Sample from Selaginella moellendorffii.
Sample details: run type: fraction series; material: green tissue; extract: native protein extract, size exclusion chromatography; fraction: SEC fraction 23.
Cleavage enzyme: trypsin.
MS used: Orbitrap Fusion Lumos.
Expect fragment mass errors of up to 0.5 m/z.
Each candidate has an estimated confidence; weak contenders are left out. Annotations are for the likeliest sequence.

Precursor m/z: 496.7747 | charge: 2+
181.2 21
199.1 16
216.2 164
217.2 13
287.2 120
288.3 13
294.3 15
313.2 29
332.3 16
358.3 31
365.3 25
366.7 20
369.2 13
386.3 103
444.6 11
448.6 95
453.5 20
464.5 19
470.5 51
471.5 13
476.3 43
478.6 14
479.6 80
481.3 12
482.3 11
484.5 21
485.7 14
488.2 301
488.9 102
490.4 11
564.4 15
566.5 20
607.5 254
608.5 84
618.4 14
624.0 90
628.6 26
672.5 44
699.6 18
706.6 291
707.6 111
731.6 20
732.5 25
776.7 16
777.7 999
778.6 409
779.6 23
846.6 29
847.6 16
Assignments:
| m/z | ion |
|---|---|
| 365.3 | y(3) +AFK |
| 607.5 | y(5) +IE |
| 706.6 | y(6) +V |
| 777.7 | y(7) +A |
| 453.5 | y(8)²⁺ +Q |
| 216.2 | b(2) +SQ |
| 287.2 | b(3) +A |
| 386.3 | b(4) +V |
| 628.6 | b(6) +IE |
| 846.6 | b(8) +AF |
| 476.3 | y(4)-H2O |
| 358.3 | a(4) |
| 488.2 | p-H2O²⁺ |
| 608.5 | y(5) M+1 |
| 707.6 | y(6) M+1 |
| 778.6 | y(7) M+1 |
| 847.6 | b(8) M+1 |
Candidates: {"SQAVIEAFK": "confident"}
Chemical formula: C45H73N11O14
Precursor error: +1.0 ppm
Share of listed intensity explained: 77%
Cleavages seen: 6 of 8
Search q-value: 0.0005
Measured neutral mass: 991.535 Da
Residues the ladder does not order: I5-E6, A7-F8